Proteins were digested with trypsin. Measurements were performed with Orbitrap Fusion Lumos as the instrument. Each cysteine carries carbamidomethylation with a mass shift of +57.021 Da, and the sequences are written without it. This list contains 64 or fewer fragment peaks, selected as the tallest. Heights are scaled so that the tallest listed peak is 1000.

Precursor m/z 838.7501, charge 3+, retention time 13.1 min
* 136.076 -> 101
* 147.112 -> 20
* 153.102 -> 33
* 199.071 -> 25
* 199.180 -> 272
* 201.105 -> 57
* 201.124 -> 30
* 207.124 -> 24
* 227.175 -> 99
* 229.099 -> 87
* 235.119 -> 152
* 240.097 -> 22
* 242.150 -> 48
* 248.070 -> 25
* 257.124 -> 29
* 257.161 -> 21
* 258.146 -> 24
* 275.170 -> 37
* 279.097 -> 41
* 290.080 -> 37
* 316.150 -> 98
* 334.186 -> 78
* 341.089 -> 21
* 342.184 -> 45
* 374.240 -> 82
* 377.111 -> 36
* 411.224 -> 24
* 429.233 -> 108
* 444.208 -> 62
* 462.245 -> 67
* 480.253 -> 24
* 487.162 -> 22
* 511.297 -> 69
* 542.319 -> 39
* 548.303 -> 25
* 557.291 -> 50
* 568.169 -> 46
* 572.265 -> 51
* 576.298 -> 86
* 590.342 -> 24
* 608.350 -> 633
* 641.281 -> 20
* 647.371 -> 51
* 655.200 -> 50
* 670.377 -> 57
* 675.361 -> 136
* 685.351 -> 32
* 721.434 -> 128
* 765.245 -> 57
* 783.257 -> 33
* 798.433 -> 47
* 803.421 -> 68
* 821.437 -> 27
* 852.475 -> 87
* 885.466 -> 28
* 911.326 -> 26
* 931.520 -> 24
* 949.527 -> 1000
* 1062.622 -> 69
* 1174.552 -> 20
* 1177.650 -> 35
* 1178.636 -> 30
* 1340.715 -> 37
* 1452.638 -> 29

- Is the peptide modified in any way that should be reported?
  No, nothing to report.

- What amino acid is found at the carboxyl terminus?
  Lysine, i.e. K.

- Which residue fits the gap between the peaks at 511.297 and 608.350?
  A difference of 97.053 is observed; it matches proline (P), residue mass 97.053.

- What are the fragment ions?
  136.076 [Y immonium]; 147.112 [y_1]; 199.180 [a_2]; 201.105 [internal PM-CO]; 201.124 [internal IS]; 207.124 [internal PH-CO]; 227.175 [b_2]; 229.099 [internal PM]; 235.119 [internal PH]; 242.150 [internal LQ]; 248.070 [internal SC]; 257.124 [internal QQ]; 257.161 [y_2-H2O]; 258.146 [y_2-NH3]; 275.170 [y_2]; 279.097 [internal YD]; 290.080 [internal CE]; 316.150 [internal ISD]; 334.186 [internal PHV]; 342.184 [internal IPM]; 374.240 [y_3]; 377.111 [internal SCE]; 411.224 [b_4-H2O]; 429.233 [b_4]; 444.208 [internal SDLQ]; 462.245 [internal PHVQ]; 511.297 [y_4]; 542.319 [b_5]; 568.169 [internal CEYD]; 576.298 [internal PMLPH]; 608.350 [y_5]; 670.377 [b_6]; 675.361 [internal PMLPHV]; 721.434 [y_6]; 798.433 [b_7]; 852.475 [y_7]; 885.466 [b_8]; 949.527 [y_8]; 1062.622 [y_9]; 1174.552 [b_10]; 1177.650 [y_10]; 1340.715 [y_11]; 1452.638 [b_12]

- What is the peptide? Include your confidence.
  #1 IISDLQQSCEYDIPMLPHVQK [99%]